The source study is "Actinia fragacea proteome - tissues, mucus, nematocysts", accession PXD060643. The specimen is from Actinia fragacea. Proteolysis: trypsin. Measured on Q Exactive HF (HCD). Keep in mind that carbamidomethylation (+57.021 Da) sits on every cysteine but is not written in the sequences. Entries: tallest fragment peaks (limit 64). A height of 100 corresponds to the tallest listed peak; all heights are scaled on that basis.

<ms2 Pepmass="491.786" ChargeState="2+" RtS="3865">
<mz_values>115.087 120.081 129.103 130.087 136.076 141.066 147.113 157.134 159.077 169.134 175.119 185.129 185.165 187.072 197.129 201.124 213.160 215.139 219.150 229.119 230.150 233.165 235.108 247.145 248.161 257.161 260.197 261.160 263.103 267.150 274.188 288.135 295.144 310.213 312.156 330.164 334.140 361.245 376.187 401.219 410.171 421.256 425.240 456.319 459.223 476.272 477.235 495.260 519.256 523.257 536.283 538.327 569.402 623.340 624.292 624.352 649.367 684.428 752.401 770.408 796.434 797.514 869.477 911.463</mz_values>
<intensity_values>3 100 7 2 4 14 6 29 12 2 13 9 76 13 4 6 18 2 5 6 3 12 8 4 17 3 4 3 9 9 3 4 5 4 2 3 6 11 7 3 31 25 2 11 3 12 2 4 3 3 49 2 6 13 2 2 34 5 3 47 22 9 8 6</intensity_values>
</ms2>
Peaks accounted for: 147.113 = y1 +K, 248.161 = y2 +T, 361.245 = y3 +L, 476.272 = y4 +D, 623.340 = y5 +F, 770.408 = y6 +F, 869.477 = y7 +V, 213.160 = b2 +LV, 129.103 = y1-H2O, 130.087 = y1-NH3, 230.150 = y2-H2O, 752.401 = y6-H2O, 185.165 = a2, 197.129 = int(LT-H2O), 201.124 = int(DL-CO), 215.139 = int(LT), 219.150 = int(VF-CO), 229.119 = int(DL), 235.108 = int(FD-CO), 247.145 = int(VF), 263.103 = int(FD), 267.150 = int(FF-CO), 295.144 = int(FF), 312.156 = int(DLT-H2O), 330.164 = int(DLT), 376.187 = int(FDL), 410.171 = int(FFD), 477.235 = int(FDLT), 523.257 = int(FFDL), 120.081 = Imm-F
Call: LVFFDLTK, very strong
Formula: C49H75N9O12; Calculated monoisotopic mass: 981.5535 Da; Bonds covered: 7 of 7; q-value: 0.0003; Measured neutral mass: 981.557 Da; Cleavage: one end was not made by the enzyme; Residues the ladder does not order: none